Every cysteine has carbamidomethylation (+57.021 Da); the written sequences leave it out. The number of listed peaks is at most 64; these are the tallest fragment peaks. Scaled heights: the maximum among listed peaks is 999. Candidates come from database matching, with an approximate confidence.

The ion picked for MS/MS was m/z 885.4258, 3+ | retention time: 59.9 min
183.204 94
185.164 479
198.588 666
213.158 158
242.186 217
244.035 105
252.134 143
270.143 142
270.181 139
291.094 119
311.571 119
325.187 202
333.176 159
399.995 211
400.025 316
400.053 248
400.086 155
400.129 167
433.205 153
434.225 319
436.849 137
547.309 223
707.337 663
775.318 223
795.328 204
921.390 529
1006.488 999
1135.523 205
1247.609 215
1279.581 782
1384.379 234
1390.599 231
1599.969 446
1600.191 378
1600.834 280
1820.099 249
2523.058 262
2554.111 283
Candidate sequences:
1. LVPTAYGDTSQLESGEGELCITGEK (prob. 0.90)
Chemical formula: C112H180N28O44S
Precursor mass error: +4.8 ppm
Share of listed intensity explained: 43%
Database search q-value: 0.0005
Neutral mass: 2653.256 Da
Stretches of unproven order: L1-V2, P3-E13, S14-G15, G17-L19, G23-K25
Labelled peaks: {"a2": 185.164, "b2": 213.158, "internal PTA-H2O": 252.134, "internal PTA": 270.143, "y3": 333.176, "internal PTAY": 433.205, "y4": 434.225, "y5": 547.309, "y6": 707.337, "y9": 1006.488, "y10": 1135.523, "y12": 1279.581, "y13-H2O": 1390.599}

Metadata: The biological source of the sample is Schistosoma mansoni. Conditions of this sample: material: esophageal fragment of adult worm; time: adult, 45 days after mouse infection. The digestion used trypsin. The measurements were made on Q Exactive HF.